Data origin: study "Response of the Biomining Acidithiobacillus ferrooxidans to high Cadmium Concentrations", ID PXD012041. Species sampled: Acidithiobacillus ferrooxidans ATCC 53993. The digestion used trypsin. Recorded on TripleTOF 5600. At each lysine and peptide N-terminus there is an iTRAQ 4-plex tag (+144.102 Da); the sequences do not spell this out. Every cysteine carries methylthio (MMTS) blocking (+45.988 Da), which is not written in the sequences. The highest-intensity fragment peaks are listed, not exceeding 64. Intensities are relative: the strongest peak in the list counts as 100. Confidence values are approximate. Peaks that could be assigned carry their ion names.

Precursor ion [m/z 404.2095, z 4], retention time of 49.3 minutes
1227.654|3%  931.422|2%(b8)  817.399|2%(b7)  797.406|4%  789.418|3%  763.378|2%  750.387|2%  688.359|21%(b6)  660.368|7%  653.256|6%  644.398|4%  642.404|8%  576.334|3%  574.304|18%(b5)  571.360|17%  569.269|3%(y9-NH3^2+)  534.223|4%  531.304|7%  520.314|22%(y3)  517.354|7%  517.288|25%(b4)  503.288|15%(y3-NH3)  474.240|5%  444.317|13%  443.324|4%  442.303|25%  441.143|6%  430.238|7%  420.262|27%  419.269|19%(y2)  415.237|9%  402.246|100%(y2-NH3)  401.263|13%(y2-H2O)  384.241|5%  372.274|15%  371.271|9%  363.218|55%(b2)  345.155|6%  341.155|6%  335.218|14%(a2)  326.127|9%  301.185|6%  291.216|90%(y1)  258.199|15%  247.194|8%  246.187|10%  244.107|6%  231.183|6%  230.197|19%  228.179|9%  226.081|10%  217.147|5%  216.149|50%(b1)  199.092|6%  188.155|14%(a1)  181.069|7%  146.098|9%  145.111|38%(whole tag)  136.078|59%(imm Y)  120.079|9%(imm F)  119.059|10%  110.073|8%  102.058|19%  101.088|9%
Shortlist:
- AFPGGNENYTQK, confident, 99%
Molecular formula: C66[13C]6H108N18[15N]2O22 | Calculated monoisotopic mass: 1612.8089 Da | Error: -0.0 ppm | Matched intensity: 60% | Cleavages seen: 10 of 11 | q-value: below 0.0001 | Source protein: Large ribosomal subunit protein uL4 (rplD, B5ELY0) | Location: 88-99 | Taxon: Acidithiobacillus ferrooxidans | Neutral mass: 1612.809 Da | Residues whose order the peaks leave open: P3-G4